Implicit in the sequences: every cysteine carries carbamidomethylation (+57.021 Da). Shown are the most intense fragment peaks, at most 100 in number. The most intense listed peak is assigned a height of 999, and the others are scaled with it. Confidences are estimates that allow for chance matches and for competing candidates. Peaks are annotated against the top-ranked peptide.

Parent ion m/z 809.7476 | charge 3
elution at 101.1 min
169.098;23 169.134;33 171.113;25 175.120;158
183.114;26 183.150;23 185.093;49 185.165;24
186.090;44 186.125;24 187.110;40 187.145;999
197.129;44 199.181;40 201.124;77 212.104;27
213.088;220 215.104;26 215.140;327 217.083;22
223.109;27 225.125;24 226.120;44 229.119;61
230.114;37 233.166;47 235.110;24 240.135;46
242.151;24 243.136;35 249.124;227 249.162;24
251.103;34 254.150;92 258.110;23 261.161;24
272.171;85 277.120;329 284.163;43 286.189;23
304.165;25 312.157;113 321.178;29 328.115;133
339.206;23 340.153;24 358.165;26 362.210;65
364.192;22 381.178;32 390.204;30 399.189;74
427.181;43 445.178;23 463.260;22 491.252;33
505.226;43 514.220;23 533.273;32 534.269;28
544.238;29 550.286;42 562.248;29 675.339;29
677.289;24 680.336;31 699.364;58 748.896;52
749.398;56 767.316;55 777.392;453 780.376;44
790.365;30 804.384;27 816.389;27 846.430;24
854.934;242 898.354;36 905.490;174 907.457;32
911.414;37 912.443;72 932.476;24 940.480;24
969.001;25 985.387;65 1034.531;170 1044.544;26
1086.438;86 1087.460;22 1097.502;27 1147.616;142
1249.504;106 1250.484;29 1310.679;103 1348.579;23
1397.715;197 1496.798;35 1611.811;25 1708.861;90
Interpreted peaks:
y1 +R: 175.12
y2 +E: 304.17
y4 +TQ: 533.27
y5 +F: 680.34
y6 +P: 777.39
y7 +K: 905.49
y8 +E: 1034.53
y9 +L: 1147.62
y10 +Y: 1310.68
y11 +S: 1397.72
y11^2: 699.36
y12^2 +V: 748.90
y13 +D: 1611.81
y14 +P: 1708.86
y14^2: 854.93
y15^2 +D: 912.44
b2 +TI: 215.14
b3 +F: 362.21
b4 +E: 491.25
b2-18: 197.13
a2: 187.15
a4: 463.26
VS-18 internal: 169.10
DP-28 internal: 185.09
VS internal: 187.11
ID-28 internal: 201.12
TQ-18 internal: 212.10
DP internal: 213.09
DV internal: 215.10
SY-28 internal: 223.11
EI-18 internal: 225.13
ID internal: 229.12
TQ internal: 230.11
IF-28 internal: 233.17
EI internal: 243.14
FT internal: 249.12
SY internal: 251.10
QE internal: 258.11
IF internal: 261.16
FE internal: 277.12
PDV internal: 312.16
DPD internal: 328.12
EID-18 internal: 340.15
EID internal: 358.17
IFE internal: 390.20
PDVS internal: 399.19
DPDV internal: 427.18
PDVSYL internal: 675.34
y12^2 iso1: 749.40
Possible sequences: {"TIFEIDPDVSYLEKPFTQER": 0.99}
Elemental formula: C111H167N25O36; Monoisotopic mass: 2426.2006 Da; Matched intensity: 75%; Backbone bonds with an ion: 17 of 19; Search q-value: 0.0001; Organism: Kuenenia stuttgartiensis; Precursor neutral mass: 2426.221 Da

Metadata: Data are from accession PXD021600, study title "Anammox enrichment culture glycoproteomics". The study's record names Candidatus Kuenenia stuttgartensis and Candidatus Brocadia sapporoensis. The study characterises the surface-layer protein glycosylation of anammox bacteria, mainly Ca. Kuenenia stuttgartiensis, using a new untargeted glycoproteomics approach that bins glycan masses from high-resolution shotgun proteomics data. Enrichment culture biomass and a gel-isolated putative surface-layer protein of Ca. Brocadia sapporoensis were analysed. Experimental condition: material: enrichment culture biomass. Protein digestion was performed with trypsin. Tandem mass spectra were obtained on Q Exactive by means of HCD fragmentation.